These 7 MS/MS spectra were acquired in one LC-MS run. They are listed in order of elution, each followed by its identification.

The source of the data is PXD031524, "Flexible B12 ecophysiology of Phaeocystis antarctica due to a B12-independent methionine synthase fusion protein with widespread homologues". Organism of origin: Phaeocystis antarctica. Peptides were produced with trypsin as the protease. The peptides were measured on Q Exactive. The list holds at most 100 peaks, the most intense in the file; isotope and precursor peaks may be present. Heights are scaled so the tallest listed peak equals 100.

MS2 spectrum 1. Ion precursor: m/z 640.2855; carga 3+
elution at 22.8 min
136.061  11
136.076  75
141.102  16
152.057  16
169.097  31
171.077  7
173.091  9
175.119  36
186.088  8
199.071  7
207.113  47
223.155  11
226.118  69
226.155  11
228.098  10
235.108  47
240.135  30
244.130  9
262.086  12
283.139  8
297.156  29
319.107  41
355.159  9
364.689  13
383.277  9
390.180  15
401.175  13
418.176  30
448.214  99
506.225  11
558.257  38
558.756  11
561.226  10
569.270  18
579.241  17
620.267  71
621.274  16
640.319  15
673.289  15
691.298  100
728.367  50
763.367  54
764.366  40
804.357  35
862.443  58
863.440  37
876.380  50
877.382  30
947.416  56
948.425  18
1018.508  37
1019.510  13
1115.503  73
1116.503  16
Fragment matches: Imm-Y = 136.076 | PA-CO internal = 141.102 | PA internal = 169.097 | y1 = 175.119 | GQ internal = 186.088 | a2 = 207.113 | PQ internal = 226.118 | b2 = 235.108 | PAA internal = 240.135 | QPA internal = 297.156 | EPQ internal = 355.159 | y8-H2O 2+ = 401.175 | y4 = 448.214 | y12 2+ = 558.257 | y12 2+ M+1 = 558.756 | b6-H2O = 561.226 | b6 = 579.241 | y6 = 620.267 | y6 M+1 = 621.274 | y7-H2O = 673.289 | y7 = 691.298 | b8 = 804.357 | y9 = 876.380 | y9 M+1 = 877.382 | y10 = 947.416 | y10 M+1 = 948.425 | y12 = 1115.503 | y12 M+1 = 1116.503
Assignment: YAAGSEPQPAAGQAGDGSER
Conf.: 0.90
Alternative assignments: none
Calculated monoisotopic mass: 1917.8453 Da | Mass error: -5.5 ppm | Share of listed intensity explained: 66% | Species: Phaeocystis antarctica | Stretches of unproven order: Y1-A2, A3-E6, P7-Q8, P9-A10, G12-Q13, G15-D16, G17-E19

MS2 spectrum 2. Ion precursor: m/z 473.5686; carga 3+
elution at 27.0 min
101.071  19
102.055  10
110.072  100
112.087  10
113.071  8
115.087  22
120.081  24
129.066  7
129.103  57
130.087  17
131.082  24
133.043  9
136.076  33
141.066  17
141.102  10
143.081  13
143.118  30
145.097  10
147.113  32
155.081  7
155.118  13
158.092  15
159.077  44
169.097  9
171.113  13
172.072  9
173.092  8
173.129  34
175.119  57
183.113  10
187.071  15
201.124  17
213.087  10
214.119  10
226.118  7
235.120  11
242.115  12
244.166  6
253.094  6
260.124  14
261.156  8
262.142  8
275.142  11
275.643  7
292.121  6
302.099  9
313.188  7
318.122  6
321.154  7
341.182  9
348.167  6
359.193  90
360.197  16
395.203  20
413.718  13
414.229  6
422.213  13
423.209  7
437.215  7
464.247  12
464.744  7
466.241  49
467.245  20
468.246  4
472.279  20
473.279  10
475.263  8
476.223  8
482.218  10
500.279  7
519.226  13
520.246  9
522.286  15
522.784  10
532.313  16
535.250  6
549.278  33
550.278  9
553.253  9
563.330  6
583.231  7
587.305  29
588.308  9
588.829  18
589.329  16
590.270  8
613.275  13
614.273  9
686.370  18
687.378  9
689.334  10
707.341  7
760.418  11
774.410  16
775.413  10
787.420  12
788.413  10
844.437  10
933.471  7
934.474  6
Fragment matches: Imm-H = 110.072 | Imm-R-NH3 = 112.087 | Imm-Y = 136.076 | y1-NH3 = 158.092 | b2 = 172.072 | y1 = 175.119 | y2-NH3 = 321.154 | y6-NH3 2+ = 348.167 | y3 = 395.203 | b4 = 422.213 | y4 = 466.241 | y4 M+1 = 467.245 | y4 M+2 = 468.246 | y5-CH4SO = 549.278 | y5-CH4SO M+1 = 550.278 | y5 = 613.275 | y5 M+1 = 614.273 | b7-H2O = 689.334 | b7 = 707.341 | b8-H2O = 788.413
Assignment: NGIHPTSVM(ox)AGYR
Conf.: 0.99
Alternative assignments: none
Calculated monoisotopic mass: 1417.6772 Da | Mass error: +4.7 ppm | Share of listed intensity explained: 28% | Stretches of unproven order: N1-G2, I3-H4, P5-S7, G11-Y12

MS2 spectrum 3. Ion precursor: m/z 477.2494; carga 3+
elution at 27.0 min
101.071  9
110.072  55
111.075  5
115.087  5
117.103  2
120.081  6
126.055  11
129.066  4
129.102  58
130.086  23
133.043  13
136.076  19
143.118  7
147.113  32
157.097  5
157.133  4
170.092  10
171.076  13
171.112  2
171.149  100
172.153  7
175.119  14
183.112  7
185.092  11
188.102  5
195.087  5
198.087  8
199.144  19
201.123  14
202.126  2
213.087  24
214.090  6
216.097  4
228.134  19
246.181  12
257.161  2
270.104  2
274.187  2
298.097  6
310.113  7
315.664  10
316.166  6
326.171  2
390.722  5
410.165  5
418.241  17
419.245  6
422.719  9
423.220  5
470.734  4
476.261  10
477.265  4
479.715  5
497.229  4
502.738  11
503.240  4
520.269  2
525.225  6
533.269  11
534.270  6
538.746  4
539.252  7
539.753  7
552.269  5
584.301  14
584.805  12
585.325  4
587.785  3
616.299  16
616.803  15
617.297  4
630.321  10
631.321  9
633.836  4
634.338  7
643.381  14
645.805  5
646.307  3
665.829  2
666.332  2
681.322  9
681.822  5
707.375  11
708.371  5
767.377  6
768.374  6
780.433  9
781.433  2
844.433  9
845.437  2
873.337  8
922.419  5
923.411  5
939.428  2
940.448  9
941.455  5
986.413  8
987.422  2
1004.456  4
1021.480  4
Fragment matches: Imm-H = 110.072 | Imm-H M+1 = 111.075 | y1-H2O = 129.102 | y1-NH3 = 130.086 | Imm-C(cam) = 133.043 | y1 = 147.113 | a2 = 171.149 | a2 M+1 = 172.153 | b2 = 199.144 | VGA internal = 228.134 | y2 = 246.181 | y8-CH4SO 2+ = 390.722 | y8 2+ = 422.719 | y8 2+ M+1 = 423.220 | y9-CH4SO 2+ = 470.734 | y9 2+ = 502.738 | y9 2+ M+1 = 503.240 | y10-CH4SO 2+ = 520.269 | y10 2+ = 552.269 | y12-CH4SO 2+ = 584.301 | y12-CH4SO 2+ M+1 = 584.805 | y11 2+ = 587.785 | y12 2+ = 616.299 | y12 2+ M+1 = 616.803 | y13-CH4SO 2+ = 633.836 | y13-CH4SO 2+ M+1 = 634.338 | y7-CH4SO = 643.381 | y13 2+ = 665.829 | y13 2+ M+1 = 666.332 | y7 = 707.375 | y8-CH4SO = 780.433 | y8-CH4SO M+1 = 781.433 | y8 = 844.433 | y8 M+1 = 845.437 | y9 = 1004.456
Assignment: VVGAVC(cam)HGSM(ox)GLVK
Conf.: 0.99
Alternative assignments: none
Calculated monoisotopic mass: 1428.7217 Da | Mass error: +3.2 ppm | Share of listed intensity explained: 54% | Species: Phaeocystis antarctica | Stretches of unproven order: G8-L12

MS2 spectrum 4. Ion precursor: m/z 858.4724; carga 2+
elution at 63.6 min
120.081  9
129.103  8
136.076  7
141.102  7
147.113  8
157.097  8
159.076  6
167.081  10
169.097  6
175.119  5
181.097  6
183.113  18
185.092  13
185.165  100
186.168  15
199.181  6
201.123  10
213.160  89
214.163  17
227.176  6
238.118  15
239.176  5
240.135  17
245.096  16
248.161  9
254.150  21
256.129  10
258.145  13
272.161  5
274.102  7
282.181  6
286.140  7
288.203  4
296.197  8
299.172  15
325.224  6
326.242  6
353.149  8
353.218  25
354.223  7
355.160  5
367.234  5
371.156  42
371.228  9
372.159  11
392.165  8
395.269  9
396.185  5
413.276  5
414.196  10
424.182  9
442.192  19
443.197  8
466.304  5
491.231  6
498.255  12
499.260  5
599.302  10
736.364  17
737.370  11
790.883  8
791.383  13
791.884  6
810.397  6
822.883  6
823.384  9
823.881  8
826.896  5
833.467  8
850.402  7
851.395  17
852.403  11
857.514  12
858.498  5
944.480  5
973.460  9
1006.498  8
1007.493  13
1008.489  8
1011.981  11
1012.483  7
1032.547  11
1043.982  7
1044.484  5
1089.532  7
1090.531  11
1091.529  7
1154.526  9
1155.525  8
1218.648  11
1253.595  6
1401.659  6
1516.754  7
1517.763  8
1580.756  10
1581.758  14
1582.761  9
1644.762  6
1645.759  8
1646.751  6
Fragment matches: y1-H2O = 129.103 | Imm-Y = 136.076 | y1 = 147.113 | a2 = 185.165 | a2 M+1 = 186.168 | y2-NH3 = 201.123 | b2 = 213.160 | b2 M+1 = 214.163 | GLS-H2O internal = 240.135 | GLS internal = 258.145 | DGL internal = 286.140 | VAQ internal = 299.172 | LSVA internal = 371.228 | y9-NH3 = 944.480 | y10 = 1032.547 | y12 = 1218.648
Assignment: LVDGLSVAQGPNYALAK
Conf.: 0.90
Alternative assignments: none
Calculated monoisotopic mass: 1714.9254 Da | Mass error: +2.8 ppm | Share of listed intensity explained: 31% | Species: Phaeocystis antarctica | Stretches of unproven order: L1-V2, D3-L5, S6-V7, A8-A16

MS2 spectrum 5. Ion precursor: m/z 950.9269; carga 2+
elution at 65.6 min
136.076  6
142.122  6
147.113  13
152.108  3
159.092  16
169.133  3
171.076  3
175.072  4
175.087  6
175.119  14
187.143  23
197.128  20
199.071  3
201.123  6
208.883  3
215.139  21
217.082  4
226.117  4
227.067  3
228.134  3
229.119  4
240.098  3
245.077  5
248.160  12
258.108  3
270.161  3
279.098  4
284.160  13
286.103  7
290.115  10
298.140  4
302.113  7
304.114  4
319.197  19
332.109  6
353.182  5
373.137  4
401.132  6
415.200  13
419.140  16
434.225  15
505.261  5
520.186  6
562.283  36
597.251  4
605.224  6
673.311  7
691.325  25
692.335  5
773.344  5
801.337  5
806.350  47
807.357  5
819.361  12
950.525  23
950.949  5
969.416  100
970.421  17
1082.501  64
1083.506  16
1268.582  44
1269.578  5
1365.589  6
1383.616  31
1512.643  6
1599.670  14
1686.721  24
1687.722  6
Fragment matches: Imm-Y = 136.076 | y1 = 147.113 | Imm-W = 159.092 | SS internal = 175.072 | a2 = 187.143 | b2-H2O = 197.128 | SE-H2O internal = 199.071 | b2 = 215.139 | SE internal = 217.082 | ED-H2O internal = 227.067 | EGA-H2O internal = 240.098 | ED internal = 245.077 | y2 = 248.160 | EGA internal = 258.108 | YD internal = 279.098 | b3-H2O = 284.160 | SSE-H2O internal = 286.103 | DW internal = 302.113 | SSE internal = 304.114 | y3 = 319.197 | SED internal = 332.109 | DEGA internal = 373.137 | DWL internal = 415.200 | SSED internal = 419.140 | y4 = 434.225 | y5 = 505.261 | y6 = 562.283 | y7-H2O = 673.311 | y7 = 691.325 | y7 M+1 = 692.335 | b7-H2O = 801.337 | y8 = 806.350 | y8 M+1 = 807.357 | y9 = 969.416 | y9 M+1 = 970.421 | y10 = 1082.501 | y10 M+1 = 1083.506 | y11 = 1268.582 | y11 M+1 = 1269.578 | y12-H2O = 1365.589 | y12 = 1383.616 | y13 = 1512.643 | y14 = 1599.670 | y15 = 1686.721 | y15 M+1 = 1687.722
Assignment: LTSSEDWLYDEGADATK
Conf.: 0.99
Alternative assignments: none
Calculated monoisotopic mass: 1899.8374 Da | Mass error: +1.0 ppm | Share of listed intensity explained: 83% | Species: Phaeocystis antarctica | Stretches of unproven order: L1-T2

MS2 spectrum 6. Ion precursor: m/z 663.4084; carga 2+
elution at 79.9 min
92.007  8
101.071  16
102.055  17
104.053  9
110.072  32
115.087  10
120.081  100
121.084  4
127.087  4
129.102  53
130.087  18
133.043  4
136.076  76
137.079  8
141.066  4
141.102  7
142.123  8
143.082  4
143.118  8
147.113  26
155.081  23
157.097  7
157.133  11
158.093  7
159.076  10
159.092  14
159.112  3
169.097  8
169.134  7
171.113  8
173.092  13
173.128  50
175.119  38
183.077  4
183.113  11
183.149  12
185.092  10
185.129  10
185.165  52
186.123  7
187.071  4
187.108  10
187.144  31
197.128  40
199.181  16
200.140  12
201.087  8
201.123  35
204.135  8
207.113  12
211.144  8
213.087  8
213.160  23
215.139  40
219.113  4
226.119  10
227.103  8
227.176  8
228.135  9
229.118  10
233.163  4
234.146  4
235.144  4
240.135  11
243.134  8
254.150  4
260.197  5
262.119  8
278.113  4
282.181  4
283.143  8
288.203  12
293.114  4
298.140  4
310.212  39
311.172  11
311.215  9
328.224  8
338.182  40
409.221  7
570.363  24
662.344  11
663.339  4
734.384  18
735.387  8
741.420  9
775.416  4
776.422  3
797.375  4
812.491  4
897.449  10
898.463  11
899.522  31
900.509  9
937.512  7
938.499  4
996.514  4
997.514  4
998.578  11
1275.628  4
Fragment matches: Imm-E = 102.055 | y1-H2O = 129.102 | y1-NH3 = 130.087 | y1 = 147.113 | a2 = 187.144 | b2-H2O = 197.128 | b2 = 215.139 | PAA internal = 240.135 | y2 = 260.197 | EPA internal = 298.140 | b3-H2O = 310.212 | PAAA internal = 311.172 | b3-H2O M+1 = 311.215 | b3 = 328.224 | y6 = 570.363 | y8 = 812.491 | y9 = 899.522 | y10 = 998.578
Assignment: ITLVSLEPAAALK
Conf.: 0.99
Alternative assignments: none
Calculated monoisotopic mass: 1324.7966 Da | Mass error: +4.3 ppm | Share of listed intensity explained: 27% | Species: Phaeocystis antarctica | Stretches of unproven order: I1-T2, L6-E7, P8-A11

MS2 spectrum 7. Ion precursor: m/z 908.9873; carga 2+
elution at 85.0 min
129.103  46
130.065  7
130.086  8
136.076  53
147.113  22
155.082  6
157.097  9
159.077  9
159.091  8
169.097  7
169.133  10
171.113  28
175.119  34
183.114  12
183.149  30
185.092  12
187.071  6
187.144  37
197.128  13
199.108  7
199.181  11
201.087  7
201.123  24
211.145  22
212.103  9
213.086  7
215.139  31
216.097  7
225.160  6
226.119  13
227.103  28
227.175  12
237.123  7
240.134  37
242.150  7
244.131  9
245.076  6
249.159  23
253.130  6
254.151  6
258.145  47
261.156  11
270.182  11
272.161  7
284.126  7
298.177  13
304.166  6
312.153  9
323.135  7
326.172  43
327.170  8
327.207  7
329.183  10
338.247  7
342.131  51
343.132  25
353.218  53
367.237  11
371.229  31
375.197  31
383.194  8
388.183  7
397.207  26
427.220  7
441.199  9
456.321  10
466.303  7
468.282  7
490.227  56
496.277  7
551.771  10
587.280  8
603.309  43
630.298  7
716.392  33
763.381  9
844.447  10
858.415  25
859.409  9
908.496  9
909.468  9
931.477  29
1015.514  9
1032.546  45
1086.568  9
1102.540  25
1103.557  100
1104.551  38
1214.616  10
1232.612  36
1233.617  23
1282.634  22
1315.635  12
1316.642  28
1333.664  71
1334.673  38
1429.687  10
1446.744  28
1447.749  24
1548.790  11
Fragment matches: y1-H2O = 129.103 | y1-NH3 = 130.086 | y1 = 147.113 | GV internal = 157.097 | b2 = 171.113 | VT-H2O internal = 183.114 | TL-CO internal = 187.144 | TL-H2O internal = 197.128 | LL-CO internal = 199.181 | EA internal = 201.087 | VT internal = 201.123 | TL internal = 215.139 | SQ internal = 216.097 | LL internal = 227.175 | GVT-H2O internal = 240.134 | QL internal = 242.150 | y2-NH3 = 244.131 | GVT internal = 258.145 | y2 = 261.156 | b3 = 270.182 | SQL internal = 329.183 | b4-H2O = 353.218 | b4 = 371.229 | y3 = 375.197 | ATSQ internal = 388.183 | b5-H2O = 466.303 | y4 = 490.227 | y5 = 603.309 | y6 = 716.392 | y7 = 844.447 | y8 = 931.477 | y9-NH3 = 1015.514 | y9 = 1032.546 | y10 = 1103.557 | y10 M+1 = 1104.551 | y11-H2O = 1214.616 | y11 = 1232.612 | y11 M+1 = 1233.617 | y12-H2O = 1315.635 | y12-NH3 = 1316.642 | y12 = 1333.664 | y12 M+1 = 1334.673 | y13 = 1446.744 | y13 M+1 = 1447.749
Assignment: LGVTLTEATSQLLDNNK
Conf.: 0.99
Alternative assignments: none
Calculated monoisotopic mass: 1815.9578 Da | Mass error: +1.2 ppm | Share of listed intensity explained: 60% | Species: Phaeocystis antarctica | Stretches of unproven order: L1-G2